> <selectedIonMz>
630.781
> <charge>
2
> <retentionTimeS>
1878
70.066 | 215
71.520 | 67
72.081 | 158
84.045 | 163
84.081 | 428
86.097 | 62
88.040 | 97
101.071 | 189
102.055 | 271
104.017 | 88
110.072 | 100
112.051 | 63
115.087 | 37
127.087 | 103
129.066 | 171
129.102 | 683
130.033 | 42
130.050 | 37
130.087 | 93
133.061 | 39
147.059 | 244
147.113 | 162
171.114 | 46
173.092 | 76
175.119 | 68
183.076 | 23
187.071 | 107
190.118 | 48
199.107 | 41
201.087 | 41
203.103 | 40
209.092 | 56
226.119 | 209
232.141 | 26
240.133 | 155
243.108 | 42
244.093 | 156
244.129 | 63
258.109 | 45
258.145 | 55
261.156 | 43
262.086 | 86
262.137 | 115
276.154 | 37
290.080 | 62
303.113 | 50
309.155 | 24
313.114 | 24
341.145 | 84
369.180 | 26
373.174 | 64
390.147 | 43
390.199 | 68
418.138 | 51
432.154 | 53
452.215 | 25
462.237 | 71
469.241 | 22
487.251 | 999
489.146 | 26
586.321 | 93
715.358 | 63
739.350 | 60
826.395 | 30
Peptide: GADC[Propionamide]QEVPQDK - 99%
PTMs: propionamide on C4
Explained intensity: 65%
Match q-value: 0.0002
Source protein: Transcriptional regulator ATRX (ATRX, P46100)
Protein positions: 602-612
Organism: Homo sapiens
Neutral mass: 1259.547 Da
Order taken from the database: G1-A2
Identified fragments:
immonium P: 70.066
immonium V: 72.081
immonium E-H2O: 84.045
immonium K-NH3: 84.081
immonium D: 88.040
a2: 101.071
immonium E: 102.055
b2: 129.066
y1-H2O: 129.102
y1-NH3: 130.087
y1: 147.113
b3: 244.093
y2-H2O: 244.129
y2: 262.137
int PQD: 341.145
y3-NH3: 373.174
a4: 390.147
y3: 390.199
b4: 418.138
int C[Propionamide]QE: 432.154
y4-H2O: 469.241
y4: 487.251
y5: 586.321
y6: 715.358
y7-NH3: 826.395

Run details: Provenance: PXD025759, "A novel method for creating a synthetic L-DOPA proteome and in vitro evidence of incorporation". Sample from Homo sapiens. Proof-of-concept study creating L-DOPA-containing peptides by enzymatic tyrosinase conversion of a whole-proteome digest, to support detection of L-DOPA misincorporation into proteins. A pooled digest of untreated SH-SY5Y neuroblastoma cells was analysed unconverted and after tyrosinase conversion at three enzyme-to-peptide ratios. Conditions of this sample: strain: SH-SY5Y; material: cell lysate tryptic digest (pooled, untreated cells); treatment: none (unconverted control digest); dose: none. The digestion used trypsin. Spectrometer: Q Exactive.